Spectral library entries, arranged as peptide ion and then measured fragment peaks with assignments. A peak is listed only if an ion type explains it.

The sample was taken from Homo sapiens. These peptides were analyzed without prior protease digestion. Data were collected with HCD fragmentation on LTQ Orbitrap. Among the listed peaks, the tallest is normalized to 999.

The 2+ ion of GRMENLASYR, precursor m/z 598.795
136.075; I=465 imm. Y / 175.118; I=898 y_1 / 197.103; I=667 b_2-NH3 / 214.129; I=381 b_2 / 425.212; I=308 y_3
496.247; I=341 y_4 / 589.785; I=381 precursor-H2O 2+ / 590.281; I=724 precursor-NH3 2+ / 701.341; I=337 b_6 / 723.376; I=745 y_6
772.375; I=573 b_7 / 852.414; I=454 y_7 / 859.406; I=677 b_8 / 983.457; I=999 y_8 / 994.472; I=334 a_9
1022.467; I=759 b_9
Estimated probability: 0.99